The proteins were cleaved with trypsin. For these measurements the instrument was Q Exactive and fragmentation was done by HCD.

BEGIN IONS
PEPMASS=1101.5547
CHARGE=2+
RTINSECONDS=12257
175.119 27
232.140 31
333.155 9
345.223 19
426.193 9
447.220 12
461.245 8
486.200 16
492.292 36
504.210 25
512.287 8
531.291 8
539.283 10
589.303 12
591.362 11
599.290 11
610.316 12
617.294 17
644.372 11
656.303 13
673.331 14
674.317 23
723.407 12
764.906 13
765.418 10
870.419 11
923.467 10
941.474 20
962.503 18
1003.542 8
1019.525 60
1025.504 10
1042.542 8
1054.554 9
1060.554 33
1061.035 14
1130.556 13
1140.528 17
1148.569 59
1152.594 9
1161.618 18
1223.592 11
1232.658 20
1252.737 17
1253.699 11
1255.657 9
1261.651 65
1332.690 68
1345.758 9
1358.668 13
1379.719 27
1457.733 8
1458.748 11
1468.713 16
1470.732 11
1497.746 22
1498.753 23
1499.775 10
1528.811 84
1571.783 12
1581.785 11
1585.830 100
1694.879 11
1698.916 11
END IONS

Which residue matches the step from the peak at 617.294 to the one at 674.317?
A difference of 57.023 is observed; it matches glycine (G), residue mass 57.021.

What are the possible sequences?
1) LGMSDLGPVALEGGGQEVFLGR, probability 90%

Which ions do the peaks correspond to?
y(1) at 175.119, y(2) at 232.140, y(3) at 345.223, b(5)-H2O at 486.200, y(4) at 492.292, b(5) at 504.210, a(6) at 589.303, y(5) at 591.362, b(6)-H2O at 599.290, b(6) at 617.294, b(7)-H2O at 656.303, b(7) at 674.317, y(15) 2+ at 764.906, b(10)-H2O at 923.467, b(10) at 941.474, y(9) at 962.503, y(10) at 1019.525, b(11) at 1054.554, y(11)-H2O at 1130.556, y(11) at 1148.569, y(12) at 1261.651, y(13) at 1332.690, y(15) at 1528.811, y(16) at 1585.830, y(17) at 1698.916

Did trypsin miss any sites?
Missed cleavages: none.

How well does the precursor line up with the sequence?
Calculated m/z 1101.5648 implies an error of -9.2 ppm.